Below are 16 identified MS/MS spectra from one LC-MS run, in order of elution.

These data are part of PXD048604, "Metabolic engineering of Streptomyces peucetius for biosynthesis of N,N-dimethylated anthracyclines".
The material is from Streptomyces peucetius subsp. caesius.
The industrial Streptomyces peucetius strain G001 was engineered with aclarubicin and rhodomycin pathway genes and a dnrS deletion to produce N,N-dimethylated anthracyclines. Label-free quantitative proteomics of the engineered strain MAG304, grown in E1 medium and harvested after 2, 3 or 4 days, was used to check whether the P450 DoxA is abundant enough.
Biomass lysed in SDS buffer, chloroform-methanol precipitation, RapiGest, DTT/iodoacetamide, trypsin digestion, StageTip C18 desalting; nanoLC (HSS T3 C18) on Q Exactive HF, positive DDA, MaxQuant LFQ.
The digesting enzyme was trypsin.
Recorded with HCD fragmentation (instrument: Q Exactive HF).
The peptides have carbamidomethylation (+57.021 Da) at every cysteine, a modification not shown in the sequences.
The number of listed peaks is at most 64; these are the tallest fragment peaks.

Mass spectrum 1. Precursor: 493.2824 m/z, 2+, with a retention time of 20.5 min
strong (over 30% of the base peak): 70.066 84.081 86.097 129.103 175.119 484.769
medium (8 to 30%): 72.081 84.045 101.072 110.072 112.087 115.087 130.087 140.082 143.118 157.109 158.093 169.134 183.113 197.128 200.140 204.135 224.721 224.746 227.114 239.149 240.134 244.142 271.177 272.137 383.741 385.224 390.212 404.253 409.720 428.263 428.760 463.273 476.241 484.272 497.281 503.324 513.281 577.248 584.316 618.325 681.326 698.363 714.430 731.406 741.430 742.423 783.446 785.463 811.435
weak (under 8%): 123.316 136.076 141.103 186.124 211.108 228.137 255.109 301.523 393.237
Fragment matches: y1 +R (175.119) | y6 (714.430) | b2 +RD (272.137) | b3 +I (385.224) | b4 +Q (513.281) | b5 +A (584.316) | b6 +N (698.363) | b7 +I (811.435) | y1-18 (157.109) | y1-17 (158.093) | y2-17 (271.177) | b2-17 (255.109) | b6-17 (681.326) | a2 (244.142) | a7 (783.446) | p-18^2 (484.272) | p-17^2 (484.769) | imm Q-17 (84.045) | imm L/I (86.097) | imm Q (101.072) | imm R-17 (112.087)
Possible peptides:
1) RDIQANIR (99%)
PTMs: none
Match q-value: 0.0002

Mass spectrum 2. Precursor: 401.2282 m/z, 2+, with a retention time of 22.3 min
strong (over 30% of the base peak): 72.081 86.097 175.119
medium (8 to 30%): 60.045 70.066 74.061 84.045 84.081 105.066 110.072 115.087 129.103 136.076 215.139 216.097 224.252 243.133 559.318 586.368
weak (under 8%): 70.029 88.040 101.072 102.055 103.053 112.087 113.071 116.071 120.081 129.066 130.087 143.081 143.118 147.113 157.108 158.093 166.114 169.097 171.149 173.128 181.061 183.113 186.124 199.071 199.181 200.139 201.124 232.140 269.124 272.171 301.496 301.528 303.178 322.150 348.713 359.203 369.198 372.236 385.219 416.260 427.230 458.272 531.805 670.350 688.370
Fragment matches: y1 +P (116.071) | y2 +R (272.171) | y3 +S (359.203) | y4 +V (458.272) | y5 +T (559.318) | y6 +E (688.370) | b2 +IE (243.133) | y6-18 (670.350) | a2 (215.139) | imm S (60.045) | imm P (70.066) | imm V (72.081) | imm T (74.061) | imm E-18 (84.045) | imm L/I (86.097) | imm E (102.055) | imm R-17 (112.087)
Possible peptides:
1) IETVSRP (99%)
PTMs: none
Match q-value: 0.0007

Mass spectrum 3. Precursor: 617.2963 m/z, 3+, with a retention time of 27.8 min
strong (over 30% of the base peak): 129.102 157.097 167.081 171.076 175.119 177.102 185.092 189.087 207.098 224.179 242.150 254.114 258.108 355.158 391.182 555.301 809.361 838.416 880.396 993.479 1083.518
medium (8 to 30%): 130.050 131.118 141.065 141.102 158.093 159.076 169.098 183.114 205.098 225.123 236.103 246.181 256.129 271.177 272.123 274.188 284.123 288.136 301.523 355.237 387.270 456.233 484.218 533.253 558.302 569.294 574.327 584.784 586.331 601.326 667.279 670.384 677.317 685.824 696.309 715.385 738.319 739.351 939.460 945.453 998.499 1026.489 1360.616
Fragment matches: y2 +ST (207.098) | y4 +PS (391.182) | b2 +VG (157.097) | b5 +NQR (555.301) | b8 +PAD (838.416) | b9 +T (939.460) | b10 +S (1026.489) | b11 +G (1083.518) | y2-18 (189.087) | b3-17 (254.114) | b11-18^2 (533.253) | b14-18^2 (685.824) | a2 (129.102) | a10 (998.499) | internal APS (256.129) | internal PSS (272.123) | internal PAD (284.123) | internal GNQR (456.233)
Possible peptides:
1) VGNQRPADTSGFGTAPSST (90%)
PTMs: none
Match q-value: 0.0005

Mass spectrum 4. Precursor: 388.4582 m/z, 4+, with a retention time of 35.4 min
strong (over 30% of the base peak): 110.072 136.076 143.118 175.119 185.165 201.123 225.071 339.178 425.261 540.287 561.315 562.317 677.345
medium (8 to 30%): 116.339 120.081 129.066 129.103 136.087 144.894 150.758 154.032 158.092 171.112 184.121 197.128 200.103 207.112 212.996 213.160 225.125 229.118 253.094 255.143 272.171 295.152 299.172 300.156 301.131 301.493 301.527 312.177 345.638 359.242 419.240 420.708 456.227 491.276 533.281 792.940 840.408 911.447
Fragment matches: y1 +R (175.119) | y2 +H (312.177) | y3 +I (425.261) | y4 +D (540.287) | y5 +H (677.345) | y5^2 (339.178) | y6 +Y (840.408) | y6^2 (420.708) | y7 +A (911.447) | y7^2 (456.227) | b2 +VA (171.112) | b3 +Q (299.172) | y1-17 (158.092) | y2-17 (295.152) | a2 (143.118) | internal AQ (200.103) | internal ID-28 (201.123) | internal ID (229.118) | internal HD (253.094) | internal DLA (300.156) | internal YH (301.131) | imm H (110.072) | imm Y (136.076)
Possible peptides:
1) VAQIDLAYHDIHR (99%)
PTMs: none
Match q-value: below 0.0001

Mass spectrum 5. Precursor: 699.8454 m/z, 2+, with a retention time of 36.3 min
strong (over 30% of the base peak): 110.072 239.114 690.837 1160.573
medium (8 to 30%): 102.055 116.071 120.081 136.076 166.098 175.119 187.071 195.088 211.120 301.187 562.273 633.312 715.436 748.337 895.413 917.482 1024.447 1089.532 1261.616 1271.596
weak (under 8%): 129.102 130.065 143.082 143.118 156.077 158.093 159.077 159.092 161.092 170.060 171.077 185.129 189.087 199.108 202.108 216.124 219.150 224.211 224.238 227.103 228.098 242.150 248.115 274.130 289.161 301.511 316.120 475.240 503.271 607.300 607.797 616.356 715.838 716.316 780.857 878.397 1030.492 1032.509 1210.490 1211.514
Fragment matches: y1 +R (175.119) | y4 +WAA (503.271) | y5 +L (616.356) | y8 +SDV (917.482) | y9 +D (1032.509) | y10 +G (1089.532) | y11 +A (1160.573) | y12 +T (1261.616) | b2 +HT (239.114) | y1-17 (158.093) | b9-18 (878.397) | a2 (211.120) | p-18^2 (690.837) | internal AA (143.082) | imm H (110.072) | imm W (159.092)
Possible peptides:
1) HTAGDSDVLWAAR (99%)
PTMs: none
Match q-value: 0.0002

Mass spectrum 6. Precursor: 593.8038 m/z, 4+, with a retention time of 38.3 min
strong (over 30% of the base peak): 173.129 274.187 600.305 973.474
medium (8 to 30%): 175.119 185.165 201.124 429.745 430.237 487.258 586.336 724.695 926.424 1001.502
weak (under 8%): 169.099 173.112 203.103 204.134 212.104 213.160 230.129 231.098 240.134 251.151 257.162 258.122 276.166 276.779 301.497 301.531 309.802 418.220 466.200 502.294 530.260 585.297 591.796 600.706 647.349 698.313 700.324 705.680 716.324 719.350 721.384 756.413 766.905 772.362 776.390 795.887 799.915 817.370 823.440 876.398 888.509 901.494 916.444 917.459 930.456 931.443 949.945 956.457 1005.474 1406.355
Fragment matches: y1 +R (175.119) | y2 +V (274.187) | y4 +VE (502.294) | y7^2 +RAE (429.745) | y8^2 +D (487.258) | y10^2 +PE (600.305) | y13^2 +LYD (795.887) | y18^3 (705.680) | y19^3 +G (724.695) | b2 +TV (201.124) | y2-17 (257.162) | y10-17^2 (591.796) | b3-18 (240.134) | a2 (173.129) | internal VL-28 (185.165) | internal GPG (212.104) | internal VL (213.160) | internal PEDRAE (698.313)
Possible peptides:
1) TVGPGDRVLYDPEDRAEVEVR (90%)
PTMs: none
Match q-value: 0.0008
Probably co-isolated: WALTADEPER [z=2] - b2 (258.122) | y4 (530.260) | y6 (716.324) | y7 (817.370) | y8 (930.456)

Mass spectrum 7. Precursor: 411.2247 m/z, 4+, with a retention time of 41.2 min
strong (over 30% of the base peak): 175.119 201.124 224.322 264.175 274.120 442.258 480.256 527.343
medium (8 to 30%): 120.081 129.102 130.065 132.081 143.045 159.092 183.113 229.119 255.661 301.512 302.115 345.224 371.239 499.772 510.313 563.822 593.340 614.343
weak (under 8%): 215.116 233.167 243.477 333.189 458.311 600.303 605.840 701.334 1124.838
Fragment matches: y1 +R (175.119) | y4 +PVR (527.343) | y4^2 (264.175) | y7^2 +LQD (442.258) | y8^2 +D (499.772) | y9^2 +K (563.822) | y10^2 +T (614.343) | b2 +ID (229.119) | y4-17 (510.313) | y4-17^2 (255.661) | a2 (201.124) | internal DW-28 (274.120) | internal DW (302.115) | imm W (159.092)
Possible peptides:
1) IDWTKDLQDPVRR (99%)
PTMs: none
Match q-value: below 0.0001

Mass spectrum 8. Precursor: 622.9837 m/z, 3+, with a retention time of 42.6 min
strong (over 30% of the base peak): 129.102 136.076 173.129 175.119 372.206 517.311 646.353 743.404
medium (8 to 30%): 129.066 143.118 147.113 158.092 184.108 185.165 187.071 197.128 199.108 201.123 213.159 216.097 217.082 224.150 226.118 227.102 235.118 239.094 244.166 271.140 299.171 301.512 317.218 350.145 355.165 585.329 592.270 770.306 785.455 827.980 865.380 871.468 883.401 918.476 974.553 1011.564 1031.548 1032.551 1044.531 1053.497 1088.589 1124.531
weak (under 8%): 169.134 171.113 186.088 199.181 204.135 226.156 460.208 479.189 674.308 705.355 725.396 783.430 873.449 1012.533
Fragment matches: y1 +R (175.119) | y5 (517.311) | y6 +E (646.353) | y7 +P (743.404) | y7^2 (372.206) | y9 +GA (871.468) | b7 (770.306) | b8 +L (883.401) | b10 +IG (1053.497) | b11 +A (1124.531) | y1-17 (158.092) | y7-18 (725.396) | b8-18 (865.380) | internal GAP (226.118) | internal PHD (350.145) | internal PHDE (479.189) | internal PHDEL (592.270) | internal PHDELI (705.355)
Possible peptides:
1) GSFPHDELIGAPEGSVVR (90%)
PTMs: none
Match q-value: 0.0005

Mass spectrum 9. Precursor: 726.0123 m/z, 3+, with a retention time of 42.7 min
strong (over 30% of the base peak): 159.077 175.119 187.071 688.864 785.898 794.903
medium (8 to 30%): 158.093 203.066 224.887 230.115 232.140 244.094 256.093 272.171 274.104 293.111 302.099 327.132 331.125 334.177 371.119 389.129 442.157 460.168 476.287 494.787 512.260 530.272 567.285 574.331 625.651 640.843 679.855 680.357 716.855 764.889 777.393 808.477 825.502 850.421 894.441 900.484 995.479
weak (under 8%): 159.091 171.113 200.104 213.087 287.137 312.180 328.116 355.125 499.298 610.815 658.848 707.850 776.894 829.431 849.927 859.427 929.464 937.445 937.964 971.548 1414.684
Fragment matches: y1 +R (175.119) | y8^2 (574.331) | y11^2 +GGD (688.864) | y13^2 +PD (794.903) | y16^2 +SAQ (937.964) | y16^3 (625.651) | y17^2 +D (995.479) | b2 +DA (187.071) | b3 +D (302.099) | b4 +S (389.129) | b5 +A (460.168) | y1-17 (158.093) | y11-18^2 (679.855) | y11-17^2 (680.357) | y13-18^2 (785.898) | y14-18^2 (849.927) | y14-17^2 (850.421) | b4-18 (371.119) | b5-18 (442.157) | a2 (159.077) | a3 (274.104) | internal AQ (200.104) | internal DS (203.066) | internal PD (213.087) | internal SAQ (287.137) | internal PDGG (327.132) | imm W (159.091)
Possible peptides:
1) DADSAQPDGGDRWFEVVRR (90%)
PTMs: none
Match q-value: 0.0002

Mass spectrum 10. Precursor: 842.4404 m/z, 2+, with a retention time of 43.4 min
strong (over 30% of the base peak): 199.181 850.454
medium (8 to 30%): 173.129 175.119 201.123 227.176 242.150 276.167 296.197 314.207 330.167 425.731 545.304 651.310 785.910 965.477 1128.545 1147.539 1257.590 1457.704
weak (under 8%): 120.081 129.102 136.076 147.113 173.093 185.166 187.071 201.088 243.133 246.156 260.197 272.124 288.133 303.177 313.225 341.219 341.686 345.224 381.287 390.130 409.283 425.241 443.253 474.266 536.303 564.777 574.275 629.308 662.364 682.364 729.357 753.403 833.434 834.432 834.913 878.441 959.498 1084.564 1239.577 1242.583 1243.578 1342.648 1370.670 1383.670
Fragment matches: y1 +R (175.119) | y2 +A (246.156) | y3 +V (345.224) | y4 +E (474.266) | y5 +A (545.304) | y6 +H (682.364) | y7 +A (753.403) | y8 +P (850.454) | y8^2 (425.731) | y9 +D (965.477) | y10 +Y (1128.545) | y10^2 (564.777) | y11 +E (1257.590) | y12 +L (1370.670) | y13 +S (1457.704) | y13^2 (729.357) | b2 +LI (227.176) | b3 +S (314.207) | b7 (834.432) | y11-18 (1239.577) | b3-18 (296.197) | b4-18 (409.283) | a2 (199.181) | p-18^2 (833.434) | internal IS-28 (173.129) | internal IS (201.123) | internal LE (243.133) | internal SLE (330.167) | internal ISLE (443.253) | imm Y (136.076)
Possible peptides:
1) LISLEYDPAHAEVAR (99%)
PTMs: none
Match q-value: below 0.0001
Probably co-isolated: AEAYTPGDTDLSWTR [z=2] - b2 (201.088) | b3 (272.124) | y2 (276.167) | y5 (662.364) | y7 (878.441) | y10 (1147.539)

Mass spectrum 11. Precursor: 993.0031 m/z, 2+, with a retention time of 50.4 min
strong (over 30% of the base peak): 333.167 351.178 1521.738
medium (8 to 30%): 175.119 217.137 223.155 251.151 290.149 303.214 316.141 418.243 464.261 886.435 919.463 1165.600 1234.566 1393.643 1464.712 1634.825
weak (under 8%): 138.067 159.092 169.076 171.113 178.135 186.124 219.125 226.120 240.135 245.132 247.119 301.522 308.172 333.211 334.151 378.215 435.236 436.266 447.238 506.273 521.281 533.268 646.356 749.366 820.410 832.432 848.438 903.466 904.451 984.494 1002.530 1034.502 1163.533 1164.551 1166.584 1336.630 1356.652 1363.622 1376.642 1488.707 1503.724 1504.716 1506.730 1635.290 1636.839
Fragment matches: y2 +RK (303.214) | y3 +D (418.243) | y4 +D (533.268) | y5 +L (646.356) | y6 +W (832.432) | y7 +A (903.466) | y8 +V (1002.530) | y9 +Y (1165.600) | y12 +PSD (1464.712) | y13 +G (1521.738) | y14 +I (1634.825) | y15^2 +H (886.435) | b3 +NVH (351.178) | b4 +I (464.261) | b5 +G (521.281) | b8 +PSD (820.410) | y13-18 (1503.724) | y13-17 (1504.716) | b3-18 (333.167) | b3-17 (334.151) | b4-17 (447.238) | a2 (186.124) | a4 (436.266) | p-17^2 (984.494) | internal IG (171.113) | internal HI-28 (223.155) | internal HI (251.151) | internal HIG (308.172) | imm W (159.092)
Possible peptides:
1) NVHIGPSDYVAWLDDRK (99%)
PTMs: none
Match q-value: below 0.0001

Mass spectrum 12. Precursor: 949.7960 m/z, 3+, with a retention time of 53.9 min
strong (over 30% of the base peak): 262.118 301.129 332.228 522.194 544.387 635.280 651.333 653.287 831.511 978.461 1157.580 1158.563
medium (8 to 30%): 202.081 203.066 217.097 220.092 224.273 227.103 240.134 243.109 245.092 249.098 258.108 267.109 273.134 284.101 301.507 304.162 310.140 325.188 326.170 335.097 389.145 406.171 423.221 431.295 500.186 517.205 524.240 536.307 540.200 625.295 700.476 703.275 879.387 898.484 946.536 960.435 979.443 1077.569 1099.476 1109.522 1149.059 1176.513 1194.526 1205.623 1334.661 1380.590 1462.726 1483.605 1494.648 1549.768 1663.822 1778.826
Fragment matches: y3 +GKK (332.228) | y4 +V (431.295) | y5 +L (544.387) | y7 +GV (700.476) | y8 +M (831.511) | y9 +D (946.536) | y10 +M (1077.569) | y11 +Q (1205.623) | y12 +E (1334.661) | y14 +GA (1462.726) | y15 +S (1549.768) | y16 +N (1663.822) | y17 +D (1778.826) | y22^2 (1157.580) | b2 +FN (262.118) | y22-17^2 (1149.059) | b2-17 (245.092) | b5-17 (517.205) | internal GAE (258.108) | internal PPD (310.140) | internal PDL (326.170) | internal EQM (389.145) | internal PPDL (423.221) | internal PPDLI (536.307) | internal PPDLID (651.333)
Possible peptides:
1) FNQGSPPDLIDNSGAEQMDMGVLVGKK (99%)
PTMs: none
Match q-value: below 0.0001

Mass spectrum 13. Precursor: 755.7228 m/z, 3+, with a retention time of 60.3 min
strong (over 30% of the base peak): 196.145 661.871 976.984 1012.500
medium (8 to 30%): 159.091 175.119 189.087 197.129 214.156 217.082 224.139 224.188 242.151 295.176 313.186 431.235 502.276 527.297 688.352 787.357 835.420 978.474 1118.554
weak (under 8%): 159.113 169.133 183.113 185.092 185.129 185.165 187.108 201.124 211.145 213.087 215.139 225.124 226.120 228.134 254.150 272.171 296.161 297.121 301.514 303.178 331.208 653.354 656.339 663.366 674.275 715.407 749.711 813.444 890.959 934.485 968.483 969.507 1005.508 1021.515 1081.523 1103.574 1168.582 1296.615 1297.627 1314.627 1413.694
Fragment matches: y1 +R (175.119) | y3 +AG (303.178) | y4 +Q (431.235) | y5 +A (502.276) | y6 +W (688.352) | y7 +F (835.420) | y8 +V (934.485) | y9 +S (1021.515) | y10 +F (1168.582) | y11 +E (1297.627) | y17^2 (976.984) | y18^2 +A (1012.500) | b2 +QL (242.151) | b3 +A (313.186) | y17-17^2 (968.483) | b2-18 (224.139) | b2-17 (225.124) | b3-18 (295.176) | b3-17 (296.161) | b12-17 (1314.627) | b13-17 (1413.694) | a2 (214.156) | p-18^3 (749.711) | internal SV-28 (159.113) | internal SL-18 (183.113) | internal PS (185.092) | internal LA (185.129) | internal SV (187.108) | internal SL (201.124) | internal PSLSRD (656.339) | imm W (159.091)
Possible peptides:
1) QLAPSLSRDEFSVFWAQAGR (99%)
PTMs: none
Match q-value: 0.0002

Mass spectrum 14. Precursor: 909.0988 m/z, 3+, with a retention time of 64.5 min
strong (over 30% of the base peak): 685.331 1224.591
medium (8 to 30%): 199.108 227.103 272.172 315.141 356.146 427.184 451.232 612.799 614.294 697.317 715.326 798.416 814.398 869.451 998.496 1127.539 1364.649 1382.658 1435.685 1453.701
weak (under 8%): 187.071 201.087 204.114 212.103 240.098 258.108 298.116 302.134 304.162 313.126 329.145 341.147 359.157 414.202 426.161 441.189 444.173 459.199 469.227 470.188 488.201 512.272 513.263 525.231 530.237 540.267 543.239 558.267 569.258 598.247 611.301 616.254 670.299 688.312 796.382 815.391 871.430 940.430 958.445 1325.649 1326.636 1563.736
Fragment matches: y2 +ER (304.162) | y3 +F (451.232) | y4 +Y (614.294) | y5 +A (685.331) | y6 +L (798.416) | y7 +A (869.451) | y8 +E (998.496) | y9 +E (1127.539) | y10 +P (1224.591) | y10^2 (612.799) | y11 +T (1325.649) | y12 +G (1382.658) | y13 +A (1453.701) | b3 +TAE (302.134) | b4 +G (359.157) | b5 +E (488.201) | b6 +Q (616.254) | b7 +V (715.326) | b8 +V (814.398) | b10 +GS (958.445) | y12-18 (1364.649) | y13-18 (1435.685) | y14-18 (1563.736) | b4-18 (341.147) | b5-18 (470.188) | b6-18 (598.247) | b7-18 (697.317) | b8-18 (796.382) | b10-18 (940.430) | internal EG (187.071) | internal TP (199.108) | internal AE (201.087) | internal PE (227.103) | internal EQ-18 (240.098) | internal EQ (258.108) | internal PEE (356.146) | internal GEQV (414.202) | internal PEEA (427.184) | internal EGEQ (444.173) | internal GSWQ (459.199) | internal PEEAL (540.267) | internal PEEALA (611.301)
Possible peptides:
1) TAEGEQVVGSWQAGTPEEALAYFER (99%)
PTMs: none
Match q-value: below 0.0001

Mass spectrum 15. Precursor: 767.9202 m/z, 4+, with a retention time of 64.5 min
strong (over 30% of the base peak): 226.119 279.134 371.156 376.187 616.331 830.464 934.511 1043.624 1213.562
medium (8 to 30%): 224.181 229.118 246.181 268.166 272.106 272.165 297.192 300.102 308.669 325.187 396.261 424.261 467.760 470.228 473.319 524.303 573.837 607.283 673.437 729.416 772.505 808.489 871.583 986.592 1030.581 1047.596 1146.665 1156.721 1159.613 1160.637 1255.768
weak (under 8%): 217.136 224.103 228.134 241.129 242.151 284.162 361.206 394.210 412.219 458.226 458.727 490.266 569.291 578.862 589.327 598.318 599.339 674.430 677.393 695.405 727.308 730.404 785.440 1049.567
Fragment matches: y2 +VK (246.181) | y3 +D (361.206) | y6 +PGT (616.331) | y6^2 (308.669) | y7 +L (729.416) | y8 +T (830.464) | y10 +SI (1030.581) | y11 +E (1159.613) | b3 +GPA (226.119) | b4 +V (325.187) | b5 +V (424.261) | b8 +SLA (695.405) | b9 +I (808.489) | y6-18 (598.318) | b8-18 (677.393) | a4 (297.192) | a5 (396.261) | internal PAV (268.166) | internal PGTD (371.156) | internal PGTDV (470.228) | internal PQTLE (569.291)
Possible peptides:
1) GPAVVSLAIFNEGSKPQTLESITLPGTDVK (90%)
PTMs: none
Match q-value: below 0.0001

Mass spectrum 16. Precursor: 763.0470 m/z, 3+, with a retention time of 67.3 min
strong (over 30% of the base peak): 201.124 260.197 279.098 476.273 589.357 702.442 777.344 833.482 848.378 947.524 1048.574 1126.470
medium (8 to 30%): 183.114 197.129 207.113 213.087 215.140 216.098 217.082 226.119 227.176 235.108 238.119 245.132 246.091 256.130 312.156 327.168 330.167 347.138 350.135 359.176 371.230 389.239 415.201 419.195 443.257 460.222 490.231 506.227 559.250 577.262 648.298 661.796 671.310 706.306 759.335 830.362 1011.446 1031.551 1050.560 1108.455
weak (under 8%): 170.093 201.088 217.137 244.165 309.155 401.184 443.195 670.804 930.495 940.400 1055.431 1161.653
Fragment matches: y2 +IK (260.197) | y3 +E (389.239) | y4 +S (476.273) | y5 +I (589.357) | y6 +I (702.442) | y7 +M (833.482) | y8 +N (947.524) | y9 +T (1048.574) | y10 +I (1161.653) | b3 +APG (226.119) | b4 +T (327.168) | b5 +Y (490.231) | b6 +S (577.262) | b7 +A (648.298) | b8 +E (777.344) | b9 +A (848.378) | b10 +Y (1011.446) | b11 +D (1126.470) | y3-18 (371.230) | y8-17 (930.495) | y9-17 (1031.551) | b4-18 (309.155) | b6-18 (559.250) | b8-18 (759.335) | b9-18 (830.362) | b11-18 (1108.455) | internal IS-18 (183.114) | internal IT-18 (197.129) | internal AE (201.088) | internal IS (201.124) | internal AY-28 (207.113) | internal IT (215.140) | internal TN (216.098) | internal SE (217.082) | internal MI-28 (217.137) | internal II (227.176) | internal AY (235.108) | internal PGT-18 (238.119) | internal MI (245.132) | internal NM (246.091) | internal PGT (256.130) | internal YD (279.098) | internal DIT-18 (312.156) | internal DIT (330.167) | internal TNM (347.138) | internal AYD (350.135) | internal NMI (359.176) | internal PGTY (419.195) | internal ITNM (460.222) | internal PGTYS (506.227)
Possible peptides:
1) APGTYSAEAYDITNMIISEIK (98%)
PTMs: none
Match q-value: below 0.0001